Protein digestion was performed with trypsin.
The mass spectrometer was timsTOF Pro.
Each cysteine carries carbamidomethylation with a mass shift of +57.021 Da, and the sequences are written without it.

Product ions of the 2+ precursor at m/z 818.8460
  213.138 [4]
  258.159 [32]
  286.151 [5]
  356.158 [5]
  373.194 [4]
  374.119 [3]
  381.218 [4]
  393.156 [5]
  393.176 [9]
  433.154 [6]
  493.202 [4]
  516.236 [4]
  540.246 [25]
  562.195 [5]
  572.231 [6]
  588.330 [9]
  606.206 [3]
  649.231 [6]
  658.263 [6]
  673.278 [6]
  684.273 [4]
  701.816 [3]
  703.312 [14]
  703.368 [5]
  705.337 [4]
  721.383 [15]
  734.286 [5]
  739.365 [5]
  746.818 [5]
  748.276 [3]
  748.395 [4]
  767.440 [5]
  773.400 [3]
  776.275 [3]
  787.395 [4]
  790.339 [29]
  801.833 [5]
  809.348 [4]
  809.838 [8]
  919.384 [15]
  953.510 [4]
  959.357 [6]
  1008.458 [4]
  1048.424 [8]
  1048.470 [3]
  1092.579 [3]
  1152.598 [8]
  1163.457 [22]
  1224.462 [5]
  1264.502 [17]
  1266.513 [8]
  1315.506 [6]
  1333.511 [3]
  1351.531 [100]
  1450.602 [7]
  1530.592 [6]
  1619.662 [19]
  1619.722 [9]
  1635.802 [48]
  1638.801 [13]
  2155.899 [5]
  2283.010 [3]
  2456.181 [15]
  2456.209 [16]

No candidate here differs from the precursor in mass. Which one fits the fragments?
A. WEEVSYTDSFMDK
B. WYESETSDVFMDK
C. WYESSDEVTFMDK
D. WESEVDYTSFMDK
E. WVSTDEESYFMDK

Option: E; peptide: WVSTDEESYFMDK. Matched b and y ions per candidate: 3 for A, 3 for B, 3 for C, 3 for D and 11 for E.

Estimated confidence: 0.99
Peak assignments: 1351.531 is y11, 258.159 is a2, 790.339 is y6, 540.246 is y4, 1163.457 is y9, 1264.502 is y10, 919.384 is y7, 703.312 is y5, 393.176 is y3, 1048.424 is y8, 809.838 is prec-H2O++, 1450.602 is y12, 433.154 is internal-STDE, 286.151 is b2, 374.119 is internal-DEE, 1333.511 is y11-H2O